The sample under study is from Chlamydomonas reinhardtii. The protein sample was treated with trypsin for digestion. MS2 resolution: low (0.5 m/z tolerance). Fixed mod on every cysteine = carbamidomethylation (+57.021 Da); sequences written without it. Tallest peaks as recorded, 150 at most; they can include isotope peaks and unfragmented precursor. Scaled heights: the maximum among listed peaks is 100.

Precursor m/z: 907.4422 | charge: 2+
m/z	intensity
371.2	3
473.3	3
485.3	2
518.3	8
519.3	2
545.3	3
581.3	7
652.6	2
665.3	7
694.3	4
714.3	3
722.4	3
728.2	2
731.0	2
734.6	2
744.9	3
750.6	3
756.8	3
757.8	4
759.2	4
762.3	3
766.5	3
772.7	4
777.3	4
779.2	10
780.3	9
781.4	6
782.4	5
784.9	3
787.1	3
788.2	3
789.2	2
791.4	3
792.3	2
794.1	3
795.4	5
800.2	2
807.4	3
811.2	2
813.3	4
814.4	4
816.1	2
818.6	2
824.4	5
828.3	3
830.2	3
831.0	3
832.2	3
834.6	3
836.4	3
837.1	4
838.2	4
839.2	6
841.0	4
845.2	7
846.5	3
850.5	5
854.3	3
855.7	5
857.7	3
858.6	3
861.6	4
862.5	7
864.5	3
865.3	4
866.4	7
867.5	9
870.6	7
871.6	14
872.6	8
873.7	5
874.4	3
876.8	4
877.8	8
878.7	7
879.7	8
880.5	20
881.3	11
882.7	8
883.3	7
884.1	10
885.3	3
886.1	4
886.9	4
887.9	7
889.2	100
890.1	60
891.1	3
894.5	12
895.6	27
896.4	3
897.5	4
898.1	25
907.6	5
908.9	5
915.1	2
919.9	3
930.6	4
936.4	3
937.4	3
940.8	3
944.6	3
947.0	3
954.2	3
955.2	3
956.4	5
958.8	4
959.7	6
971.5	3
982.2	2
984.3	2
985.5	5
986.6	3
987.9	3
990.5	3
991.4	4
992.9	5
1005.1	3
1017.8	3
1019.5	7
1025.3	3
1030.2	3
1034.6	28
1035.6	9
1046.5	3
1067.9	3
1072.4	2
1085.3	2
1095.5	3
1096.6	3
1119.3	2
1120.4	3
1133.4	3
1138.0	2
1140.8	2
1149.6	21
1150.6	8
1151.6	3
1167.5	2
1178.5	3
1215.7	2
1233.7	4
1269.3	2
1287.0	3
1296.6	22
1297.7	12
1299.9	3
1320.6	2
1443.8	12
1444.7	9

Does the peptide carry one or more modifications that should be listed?
No, there is none to report.

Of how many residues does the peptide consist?
It contains 17 residues.

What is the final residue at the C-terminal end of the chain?
Residue: arginine (R).

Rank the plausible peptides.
{"DAALFFDPAATLSSTMR": 0.99}

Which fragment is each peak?
- 371.2: b4
- 518.3: b5
- 519.3: b5 M+1
- 581.3: y5
- 665.3: b6
- 694.3: y6
- 762.3: b7-H2O
- 779.2: y14^2
- 795.4: y7
- 866.4: y8
- 1019.5: b10
- 1034.6: y10
- 1035.6: y10 M+1
- 1149.6: y11
- 1150.6: y11 M+1
- 1233.7: b12
- 1296.6: y12
- 1297.7: y12 M+1
- 1320.6: b13
- 1443.8: y13
- 1444.7: y13 M+1

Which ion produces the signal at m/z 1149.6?
m/z 1149.6 is labelled y11, which refers to the last 11 residues (DPAATLSSTMR), charge 1+.

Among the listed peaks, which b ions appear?
b4, b5, b6, b10, b12 and b13.